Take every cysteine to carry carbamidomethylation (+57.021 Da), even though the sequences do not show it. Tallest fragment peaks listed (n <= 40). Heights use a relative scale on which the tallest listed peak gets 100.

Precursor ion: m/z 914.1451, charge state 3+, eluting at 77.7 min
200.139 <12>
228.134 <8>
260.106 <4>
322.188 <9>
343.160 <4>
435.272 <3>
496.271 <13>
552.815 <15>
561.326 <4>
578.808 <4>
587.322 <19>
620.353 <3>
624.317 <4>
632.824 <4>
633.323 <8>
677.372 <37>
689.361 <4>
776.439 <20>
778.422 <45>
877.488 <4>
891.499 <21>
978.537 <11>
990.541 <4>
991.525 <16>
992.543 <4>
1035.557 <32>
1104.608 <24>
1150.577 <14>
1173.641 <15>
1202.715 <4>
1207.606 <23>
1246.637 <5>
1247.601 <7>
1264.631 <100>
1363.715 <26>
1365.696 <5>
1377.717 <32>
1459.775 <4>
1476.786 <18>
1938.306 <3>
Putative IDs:
1) NLLQHGITNLCVIGGDGSLTGANIFR: 99%
Mods: only the fixed ones; Molecular formula: C118H194N36O37S; Theoretical neutral mass: 2739.4126 Da; Bonds covered: 18 of 25; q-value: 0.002; Organism: Mus musculus; Stretches of unproven order: N1-L2, L3-I7, A22-N23, F25-R26
Assignments:
200.139 <12> "a2"
228.134 <8> "b2"
260.106 <4> "int. CV"
322.188 <9> "y2"
343.160 <4> "int. IGGD"
435.272 <3> "y3"
496.271 <13> "b9^2"
552.815 <15> "b10^2"
561.326 <4> "?"
578.808 <4> "?"
587.322 <19> "?"
620.353 <3> "y5"
624.317 <4> "b11-NH3^2"
632.824 <4> "b11^2"
633.323 <8> "?"
677.372 <37> "y6"
689.361 <4> "y14^2"
776.439 <20> "b7"
778.422 <45> "y7"
877.488 <4> "b8"
891.499 <21> "y8"
978.537 <11> "y9"
990.541 <4> "?"
991.525 <16> "b9"
992.543 <4> "?"
1035.557 <32> "y10"
1104.608 <24> "b10"
1150.577 <14> "y11"
1173.641 <15> "?"
1202.715 <4> "?"
1207.606 <23> "y12"
1246.637 <5> "b11-H2O"
1247.601 <7> "b11-NH3"
1264.631 <100> "b11"
1363.715 <26> "b12"
1365.696 <5> "?"
1377.717 <32> "y14"
1459.775 <4> "b13-NH3"
1476.786 <18> "b13"
1938.306 <3> "?"

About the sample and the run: The sample was prepared from Mus musculus. Conditions of this sample: material: macrophages; treatment: interleukin-4; extract: K-ε-GG ubiquitin remnant peptide enrichment. Enzyme: trypsin. The instrument in this experiment was Q Exactive; ions were fragmented by HCD.